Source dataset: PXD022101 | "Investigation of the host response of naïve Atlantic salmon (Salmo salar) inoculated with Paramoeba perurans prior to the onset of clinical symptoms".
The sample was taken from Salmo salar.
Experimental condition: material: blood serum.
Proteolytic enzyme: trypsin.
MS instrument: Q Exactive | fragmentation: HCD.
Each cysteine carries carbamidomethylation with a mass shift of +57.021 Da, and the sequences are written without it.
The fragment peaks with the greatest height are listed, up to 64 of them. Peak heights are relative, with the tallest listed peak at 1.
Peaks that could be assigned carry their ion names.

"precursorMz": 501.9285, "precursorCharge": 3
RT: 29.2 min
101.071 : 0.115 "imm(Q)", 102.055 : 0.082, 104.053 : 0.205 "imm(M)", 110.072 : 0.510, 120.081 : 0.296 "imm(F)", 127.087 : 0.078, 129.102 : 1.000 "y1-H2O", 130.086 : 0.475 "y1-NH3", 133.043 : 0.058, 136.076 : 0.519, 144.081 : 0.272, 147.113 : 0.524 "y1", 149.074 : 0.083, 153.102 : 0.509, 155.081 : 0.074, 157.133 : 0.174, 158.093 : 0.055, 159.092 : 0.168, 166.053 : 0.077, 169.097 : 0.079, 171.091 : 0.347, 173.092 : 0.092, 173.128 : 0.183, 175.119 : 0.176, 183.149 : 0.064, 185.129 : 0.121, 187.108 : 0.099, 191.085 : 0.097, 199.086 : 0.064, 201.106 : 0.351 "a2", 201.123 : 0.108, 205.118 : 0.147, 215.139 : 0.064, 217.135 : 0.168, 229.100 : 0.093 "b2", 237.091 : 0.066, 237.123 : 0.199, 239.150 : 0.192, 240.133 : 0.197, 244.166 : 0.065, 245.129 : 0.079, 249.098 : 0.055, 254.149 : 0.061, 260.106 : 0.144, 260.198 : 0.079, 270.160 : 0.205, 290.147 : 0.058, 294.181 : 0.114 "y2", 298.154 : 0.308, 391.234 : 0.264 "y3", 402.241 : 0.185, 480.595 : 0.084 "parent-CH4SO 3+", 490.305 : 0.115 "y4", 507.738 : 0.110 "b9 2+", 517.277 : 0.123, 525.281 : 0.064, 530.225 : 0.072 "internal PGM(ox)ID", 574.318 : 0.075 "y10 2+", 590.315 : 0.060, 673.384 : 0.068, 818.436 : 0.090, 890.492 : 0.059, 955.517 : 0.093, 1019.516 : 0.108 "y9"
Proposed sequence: PMQKPGM(ox)IDVPFK
Confidence: 60%
Close rivals: PMQKP(ox)GMIDVPFK - 35%
Measured neutral mass: 1502.764 Da